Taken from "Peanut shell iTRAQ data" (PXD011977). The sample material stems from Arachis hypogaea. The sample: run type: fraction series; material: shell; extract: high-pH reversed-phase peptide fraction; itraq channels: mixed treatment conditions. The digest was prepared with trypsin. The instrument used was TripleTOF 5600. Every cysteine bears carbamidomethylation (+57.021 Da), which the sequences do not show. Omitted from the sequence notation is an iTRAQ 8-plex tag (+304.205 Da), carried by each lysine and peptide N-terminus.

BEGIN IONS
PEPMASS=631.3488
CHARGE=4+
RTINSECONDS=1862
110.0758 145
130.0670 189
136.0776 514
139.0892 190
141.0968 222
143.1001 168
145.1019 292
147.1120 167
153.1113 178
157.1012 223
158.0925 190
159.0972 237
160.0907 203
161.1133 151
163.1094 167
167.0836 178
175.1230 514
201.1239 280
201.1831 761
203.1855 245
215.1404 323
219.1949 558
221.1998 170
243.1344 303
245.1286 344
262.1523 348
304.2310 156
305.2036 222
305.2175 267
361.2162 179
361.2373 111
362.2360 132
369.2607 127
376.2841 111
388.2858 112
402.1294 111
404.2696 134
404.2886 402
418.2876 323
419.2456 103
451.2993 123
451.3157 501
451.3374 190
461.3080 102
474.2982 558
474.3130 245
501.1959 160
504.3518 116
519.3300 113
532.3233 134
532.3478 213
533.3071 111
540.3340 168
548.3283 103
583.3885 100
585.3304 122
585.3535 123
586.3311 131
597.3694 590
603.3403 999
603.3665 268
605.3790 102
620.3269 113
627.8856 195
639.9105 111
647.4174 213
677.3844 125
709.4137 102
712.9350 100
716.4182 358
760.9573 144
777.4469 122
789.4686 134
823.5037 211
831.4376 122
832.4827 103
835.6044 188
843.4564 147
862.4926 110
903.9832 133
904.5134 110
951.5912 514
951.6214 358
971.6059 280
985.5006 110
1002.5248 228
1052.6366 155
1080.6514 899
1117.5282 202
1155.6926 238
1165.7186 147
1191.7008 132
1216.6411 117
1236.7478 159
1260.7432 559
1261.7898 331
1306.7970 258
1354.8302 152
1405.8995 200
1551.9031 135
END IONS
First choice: VKDELIVDGNDIELVSR
Confidence: 99%
PTMs: only the fixed ones
Molecular formula: C96[13C]14H188N28[15N]2O36
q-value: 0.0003
Source protein: Large ribosomal subunit protein uL6 alpha-beta domain-containing protein (Ahy_A07g032993, A0A444YAE6)
Protein's organism: Arachis hypogaea
Measured neutral mass: 2521.366 Da
Peak identities: 158.0925 (y1-17); 245.1286 (y2-17); 262.1523 (y2); 361.2162 (y3); 376.2841 (a1); 404.2886 (b1); 474.2982 (y4); 532.3233 (b4-17^2); 585.3304 (y5-18); 586.3311 (y5-17); 597.3694 (b5^2); 603.3403 (y5); 716.4182 (y6); 760.9573 (b8^2); 789.4686 (b9^2); 951.6214 (b3); 985.5006 (y9-17); 1002.5248 (y9); 1080.6514 (b4); 1117.5282 (y10); 1216.6411 (y11); 1306.7970 (b6); 1405.8995 (b7)